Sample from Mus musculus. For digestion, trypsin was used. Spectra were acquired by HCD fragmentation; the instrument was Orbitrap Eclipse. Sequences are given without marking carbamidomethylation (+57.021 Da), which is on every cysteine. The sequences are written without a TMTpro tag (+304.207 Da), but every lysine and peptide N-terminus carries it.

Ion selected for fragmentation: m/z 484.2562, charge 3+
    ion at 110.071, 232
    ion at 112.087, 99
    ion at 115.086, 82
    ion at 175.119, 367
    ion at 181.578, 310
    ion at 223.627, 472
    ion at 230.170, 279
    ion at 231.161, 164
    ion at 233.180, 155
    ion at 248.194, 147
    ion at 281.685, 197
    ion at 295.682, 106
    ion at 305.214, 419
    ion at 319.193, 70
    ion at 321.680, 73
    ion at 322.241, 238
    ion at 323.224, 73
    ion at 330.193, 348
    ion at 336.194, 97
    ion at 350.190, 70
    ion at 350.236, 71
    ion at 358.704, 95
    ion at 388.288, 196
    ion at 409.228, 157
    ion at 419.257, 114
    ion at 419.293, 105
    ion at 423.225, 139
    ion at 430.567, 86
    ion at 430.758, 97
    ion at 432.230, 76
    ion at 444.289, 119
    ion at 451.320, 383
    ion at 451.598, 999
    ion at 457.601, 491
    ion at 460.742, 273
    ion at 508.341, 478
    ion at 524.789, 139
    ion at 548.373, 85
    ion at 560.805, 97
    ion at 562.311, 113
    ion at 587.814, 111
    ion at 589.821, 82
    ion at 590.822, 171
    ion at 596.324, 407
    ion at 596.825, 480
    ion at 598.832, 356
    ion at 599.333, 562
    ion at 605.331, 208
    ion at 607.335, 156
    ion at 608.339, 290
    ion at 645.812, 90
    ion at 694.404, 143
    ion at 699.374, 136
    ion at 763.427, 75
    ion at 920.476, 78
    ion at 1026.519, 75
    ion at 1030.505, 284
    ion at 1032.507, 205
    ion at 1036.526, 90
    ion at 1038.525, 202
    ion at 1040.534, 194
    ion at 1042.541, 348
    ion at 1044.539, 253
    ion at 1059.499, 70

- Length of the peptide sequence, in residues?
  Residue count: 7.

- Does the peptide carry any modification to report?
  Yep: phosphorylation on S3.

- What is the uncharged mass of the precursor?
  Neutral mass = 3 × (m/z − 1.00728) = 1449.747 Da.

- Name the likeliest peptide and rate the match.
  RES[Phospho]GEGK (very high, 99%)

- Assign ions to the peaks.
  451.320 (y1 +K), 508.341 (y2 +G), 319.193 (y3²⁺ +E), 694.404 (y4 +G), 231.161 (b1²⁺ +R), 295.682 (b2²⁺ +E), 763.427 (y5-H3PO4), 330.193 (b3-H3PO4²⁺), 358.704 (b4-H3PO4²⁺), 423.225 (b5-H3PO4²⁺), 451.598 (p-H3PO4³⁺), 112.087 (imm R-NH3), 305.214 (cleaved tag)

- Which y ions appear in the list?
  y1, y2, y3 and y4.

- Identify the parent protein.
  PHD finger protein 3 (Phf3, B2RQG2), residues 811 to 817.

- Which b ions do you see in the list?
  b1 and b2.